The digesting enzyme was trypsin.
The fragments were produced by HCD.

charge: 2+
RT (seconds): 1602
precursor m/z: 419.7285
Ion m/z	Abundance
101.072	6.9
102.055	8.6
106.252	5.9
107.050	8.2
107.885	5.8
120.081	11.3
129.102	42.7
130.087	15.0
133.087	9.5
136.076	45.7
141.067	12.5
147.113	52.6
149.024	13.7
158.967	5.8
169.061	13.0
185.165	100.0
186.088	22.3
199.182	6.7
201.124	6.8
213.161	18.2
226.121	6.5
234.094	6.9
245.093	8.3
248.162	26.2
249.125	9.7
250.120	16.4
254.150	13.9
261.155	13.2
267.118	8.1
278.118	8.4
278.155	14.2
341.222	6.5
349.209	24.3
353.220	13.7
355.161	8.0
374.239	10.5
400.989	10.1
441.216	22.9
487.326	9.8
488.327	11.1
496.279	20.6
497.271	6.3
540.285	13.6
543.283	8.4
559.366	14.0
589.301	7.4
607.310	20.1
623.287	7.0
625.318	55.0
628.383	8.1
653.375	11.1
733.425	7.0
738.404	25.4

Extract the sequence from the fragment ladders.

The precursor ion (m/z 419.7285, charge 2+) has a neutral mass of 837.442 Da.

y-ion series, C-terminus onward, starting at 19.018 (water plus a proton):
y1 147.113: +128.095 = K
y2 278.155: +131.042 = M
y3 441.216: +163.061 = Y
y4 540.285: +99.069 = V
y5 653.375: +113.090 = L/I
Delta mass, final y ion to intact peptide (MH+): 185.07 = perhaps A + N, or G + Q (order unknown)

Sequence with mass gaps: <185.07>LVYMK. Read L as L or I.

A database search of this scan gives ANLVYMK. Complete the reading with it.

The gap of 185.07 is AN, calculated 185.080.
Calculated mass 837.442 Da; observed 837.442 Da.

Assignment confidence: very high
Peak assignments: 129.10: y1-H2O, 130.09: y1-NH3, 136.08: imm Y, 147.11: y1, 169.06: b2-NH3, 186.09: b2, 278.16: y2, 441.22: y3, 540.29: y4, 543.28: b5-H2O, 653.38: y5